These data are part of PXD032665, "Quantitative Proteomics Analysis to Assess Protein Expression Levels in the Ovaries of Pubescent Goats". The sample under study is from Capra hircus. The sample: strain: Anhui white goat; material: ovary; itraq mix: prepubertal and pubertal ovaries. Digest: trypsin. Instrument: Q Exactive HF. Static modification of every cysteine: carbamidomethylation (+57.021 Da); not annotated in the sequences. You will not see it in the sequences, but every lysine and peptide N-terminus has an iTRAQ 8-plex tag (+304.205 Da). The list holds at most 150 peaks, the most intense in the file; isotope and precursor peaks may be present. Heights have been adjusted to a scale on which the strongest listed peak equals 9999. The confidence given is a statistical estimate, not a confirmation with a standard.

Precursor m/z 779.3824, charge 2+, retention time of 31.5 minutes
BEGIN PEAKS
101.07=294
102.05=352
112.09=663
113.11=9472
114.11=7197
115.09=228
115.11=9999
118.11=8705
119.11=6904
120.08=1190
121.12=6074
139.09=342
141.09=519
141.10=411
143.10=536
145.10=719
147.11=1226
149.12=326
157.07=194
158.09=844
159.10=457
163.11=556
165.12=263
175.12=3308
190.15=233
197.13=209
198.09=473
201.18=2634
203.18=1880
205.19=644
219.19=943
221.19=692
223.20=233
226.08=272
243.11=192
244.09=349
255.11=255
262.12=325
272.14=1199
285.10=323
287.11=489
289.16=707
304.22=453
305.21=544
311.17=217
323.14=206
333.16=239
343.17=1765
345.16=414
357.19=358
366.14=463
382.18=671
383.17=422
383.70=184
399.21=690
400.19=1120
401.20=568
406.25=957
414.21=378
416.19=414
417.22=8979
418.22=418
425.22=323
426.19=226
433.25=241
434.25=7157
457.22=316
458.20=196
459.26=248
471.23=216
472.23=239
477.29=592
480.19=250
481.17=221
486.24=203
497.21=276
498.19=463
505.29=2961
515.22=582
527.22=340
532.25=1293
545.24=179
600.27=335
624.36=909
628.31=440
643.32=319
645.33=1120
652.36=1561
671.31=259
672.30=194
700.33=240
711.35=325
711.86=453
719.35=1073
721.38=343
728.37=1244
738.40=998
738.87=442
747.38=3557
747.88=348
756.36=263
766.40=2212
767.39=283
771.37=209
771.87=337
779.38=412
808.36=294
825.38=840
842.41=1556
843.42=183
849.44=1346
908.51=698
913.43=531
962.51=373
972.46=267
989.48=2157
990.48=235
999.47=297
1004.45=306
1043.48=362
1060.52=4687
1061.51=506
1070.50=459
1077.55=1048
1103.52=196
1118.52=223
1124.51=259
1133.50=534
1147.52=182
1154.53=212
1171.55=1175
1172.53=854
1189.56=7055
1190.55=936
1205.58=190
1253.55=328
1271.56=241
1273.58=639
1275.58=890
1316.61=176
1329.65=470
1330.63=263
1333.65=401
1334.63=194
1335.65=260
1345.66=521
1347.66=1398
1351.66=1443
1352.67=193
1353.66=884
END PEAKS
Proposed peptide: EAFNM(+15.99)IDQNR (99%)
Elemental formula: C58[13C]7H104N19[15N]O22S; Intensity explained: 65%; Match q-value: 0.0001; Residues the ladder does not order: none
Peaks accounted for:
mz,ion
101.07,imm Q
102.05,imm E
112.09,imm R-NH3
113.11,tag reporter
114.11,tag reporter
115.11,tag reporter
118.11,tag reporter
119.11,tag reporter
121.12,tag reporter
158.09,y1-NH3
175.12,y1
272.14,y2-NH3
289.16,y2
305.21,whole tag
333.16,internal AFN
399.21,y3-H2O
400.19,y3-NH3
406.25,a1
417.22,y3
418.22,y3 iso1
434.25,b1
477.29,a2
480.19,internal AFNM(+15.99)
505.29,b2
515.22,y4-NH3
532.25,y4
624.36,a3
628.31,y5-NH3
645.33,y5
652.36,b3
728.37,y6-CH4SO
738.40,a4
747.38,p-CH4SO^2
747.88,p-CH4SO^2 iso1
766.40,b4
842.41,y7-CH4SO
843.42,y7-CH4SO iso1
849.44,b5-CH4SO
913.43,b5
989.48,y8-CH4SO
990.48,y8-CH4SO iso1
1060.52,y9-CH4SO
1077.55,b7-CH4SO
1124.51,y9